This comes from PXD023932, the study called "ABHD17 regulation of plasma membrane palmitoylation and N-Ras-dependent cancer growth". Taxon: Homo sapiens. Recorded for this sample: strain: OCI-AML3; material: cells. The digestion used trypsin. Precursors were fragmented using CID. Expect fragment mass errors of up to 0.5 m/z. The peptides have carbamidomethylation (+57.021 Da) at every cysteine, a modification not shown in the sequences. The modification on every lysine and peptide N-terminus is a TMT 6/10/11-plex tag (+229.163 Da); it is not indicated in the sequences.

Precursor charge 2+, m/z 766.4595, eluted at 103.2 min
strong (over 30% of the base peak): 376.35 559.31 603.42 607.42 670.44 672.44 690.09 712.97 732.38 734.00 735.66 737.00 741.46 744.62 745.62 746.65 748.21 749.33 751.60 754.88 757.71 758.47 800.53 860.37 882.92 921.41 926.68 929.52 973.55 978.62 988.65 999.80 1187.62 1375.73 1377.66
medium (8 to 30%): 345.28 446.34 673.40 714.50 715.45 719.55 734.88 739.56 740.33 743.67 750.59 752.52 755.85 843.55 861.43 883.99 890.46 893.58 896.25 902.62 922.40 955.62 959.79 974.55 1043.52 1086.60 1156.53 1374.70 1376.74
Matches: {"DTILQENLK": "99%"}
PTMs: only the fixed ones; Formula: C62[13C]8H120N14[15N]2O21; Theoretical neutral mass: 1530.9023 Da; Matched intensity: 38%; Source protein: Guanine nucleotide-binding protein subunit alpha-12 (GNA12, Q03113); Order not fixed by the main ion series: none
Peak annotations:
757.71  p-H2O++
973.55  y6
860.37  y5
672.44  b4
559.31  b3
603.42  y3
376.35  y1
732.38  y4
800.53  b5
1187.62  y8
929.52  b6
446.34  b2
1156.53  b8
715.45  y4-NH3
1043.52  b7
974.55  y6 isotope
955.62  y6-H2O
714.50  y4-H2O
861.43  y5 isotope
345.28  b1
673.40  b4 isotope
1086.60  y7
843.55  y5-NH3